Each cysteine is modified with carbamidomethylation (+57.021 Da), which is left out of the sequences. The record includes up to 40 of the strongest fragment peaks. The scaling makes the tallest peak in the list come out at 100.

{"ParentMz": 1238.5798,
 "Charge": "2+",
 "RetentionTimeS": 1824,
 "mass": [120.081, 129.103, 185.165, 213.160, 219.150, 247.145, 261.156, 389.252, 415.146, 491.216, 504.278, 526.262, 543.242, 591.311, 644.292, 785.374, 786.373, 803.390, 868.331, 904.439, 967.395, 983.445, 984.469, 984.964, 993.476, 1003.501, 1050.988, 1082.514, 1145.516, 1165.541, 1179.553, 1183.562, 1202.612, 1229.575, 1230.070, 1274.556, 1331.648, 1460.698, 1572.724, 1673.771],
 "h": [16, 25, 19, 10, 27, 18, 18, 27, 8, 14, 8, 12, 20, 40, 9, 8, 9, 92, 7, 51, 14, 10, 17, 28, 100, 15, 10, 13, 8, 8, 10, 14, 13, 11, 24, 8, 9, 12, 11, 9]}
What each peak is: 261.16 [y2 +NK], 389.25 [y3 +K], 504.28 [y4 +D], 591.31 [y5 +S], 803.39 [y7 +PD], 904.44 [y8 +T], 1003.50 [y9 +V], 1202.61 [y11 +AQ], 1331.65 [y12 +E], 1460.70 [y13 +E], 993.48 [y18^2], 1050.99 [y19^2 +D], 247.15 [b2 +FV], 491.22 [b4 +ED], 1145.52 [b10], 1274.56 [b11 +E], 1572.72 [b14 +AQV], 1673.77 [b15 +T], 129.10 [y1-H2O], 785.37 [y7-H2O], 786.37 [y7-NH3], 984.47 [y18-H2O^2], 984.96 [y18-NH3^2], 219.15 [a2], 1229.58 [precursor-H2O^2], 1230.07 [precursor-NH3^2], 415.15 [internal-PDSD], 526.26 [internal-PEGNK], 543.24 [internal-PDSDK], 120.08 [F immonium]
Peptide: FVEDPEGNKEEAQVTPDSDKNK - 99%
Modified residues: none
Chemical formula: C104H162N28O42
Monoisotopic mass: 2475.1401 Da
Error: +2.0 ppm
Share of listed intensity explained: 85%
Bond coverage: 13 of 21
From protein: Filamin-B (FLNB, O75369)
Protein positions: 292-313
Measured neutral mass: 2475.145 Da
Residues whose order the peaks leave open: F1-V2, P5-K9, A12-Q13, P16-D17, N21-K22

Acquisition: Biological source: Homo sapiens. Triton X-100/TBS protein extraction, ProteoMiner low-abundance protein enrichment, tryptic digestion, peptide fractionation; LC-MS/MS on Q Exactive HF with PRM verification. The fragments were produced by HCD.